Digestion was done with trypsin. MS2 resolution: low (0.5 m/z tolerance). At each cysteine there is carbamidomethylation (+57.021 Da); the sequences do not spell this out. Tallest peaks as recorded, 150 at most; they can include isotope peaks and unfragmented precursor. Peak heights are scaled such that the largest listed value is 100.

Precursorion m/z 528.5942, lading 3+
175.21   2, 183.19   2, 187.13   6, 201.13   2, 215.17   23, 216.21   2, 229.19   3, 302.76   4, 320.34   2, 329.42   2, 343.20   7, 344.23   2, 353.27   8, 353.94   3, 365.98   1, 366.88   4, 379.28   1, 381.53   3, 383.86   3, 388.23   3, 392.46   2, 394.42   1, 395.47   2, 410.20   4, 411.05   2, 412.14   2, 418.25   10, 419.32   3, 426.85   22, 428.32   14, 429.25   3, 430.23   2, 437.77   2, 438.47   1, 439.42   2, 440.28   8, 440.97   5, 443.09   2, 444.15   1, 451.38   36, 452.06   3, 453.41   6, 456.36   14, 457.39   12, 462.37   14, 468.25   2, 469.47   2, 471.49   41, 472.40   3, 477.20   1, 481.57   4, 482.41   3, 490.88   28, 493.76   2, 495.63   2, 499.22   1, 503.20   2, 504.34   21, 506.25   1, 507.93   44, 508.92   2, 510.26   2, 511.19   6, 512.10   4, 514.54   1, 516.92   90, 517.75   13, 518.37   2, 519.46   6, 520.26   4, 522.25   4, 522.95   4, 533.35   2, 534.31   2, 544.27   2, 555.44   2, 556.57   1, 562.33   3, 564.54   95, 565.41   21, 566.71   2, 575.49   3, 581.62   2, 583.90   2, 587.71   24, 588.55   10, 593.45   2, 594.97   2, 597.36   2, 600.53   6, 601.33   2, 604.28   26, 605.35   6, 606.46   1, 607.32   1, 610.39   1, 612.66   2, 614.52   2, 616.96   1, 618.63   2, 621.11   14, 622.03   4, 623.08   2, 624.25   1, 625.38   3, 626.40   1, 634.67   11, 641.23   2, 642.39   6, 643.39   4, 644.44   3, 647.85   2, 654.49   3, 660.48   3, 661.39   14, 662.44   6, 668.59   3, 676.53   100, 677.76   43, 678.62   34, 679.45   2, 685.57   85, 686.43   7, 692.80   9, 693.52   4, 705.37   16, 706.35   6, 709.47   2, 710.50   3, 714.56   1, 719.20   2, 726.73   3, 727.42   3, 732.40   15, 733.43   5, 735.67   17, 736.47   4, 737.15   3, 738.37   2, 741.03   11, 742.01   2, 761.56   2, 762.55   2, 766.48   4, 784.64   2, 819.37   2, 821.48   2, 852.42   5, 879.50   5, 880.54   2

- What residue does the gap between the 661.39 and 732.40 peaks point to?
  The spacing comes out at 71.01. That corresponds to alanine (A), residue mass 71.04.

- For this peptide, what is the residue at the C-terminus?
  The residue is arginine (R).

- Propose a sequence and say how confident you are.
  - ITPSYVAFTADNER (prob. 99%)

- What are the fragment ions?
  676.53: y12-H2O++ | 685.57: y12++ | 490.88: b9++ | 604.28: y5 | 215.17: b2 | 426.85: y7++ | 735.67: y13++ | 705.37: y6 | 732.40: b7 | 462.37: y8++ | 661.39: b6 | 418.25: y3 | 440.28: b8++ | 605.35: y5 isotope | 706.35: y6 isotope | 662.44: b6 isotope | 187.13: a2 | 879.50: b8 | 852.42: y7 | 733.43: b7 isotope | 419.32: y3 isotope | 562.33: b5 | 880.54: b8 isotope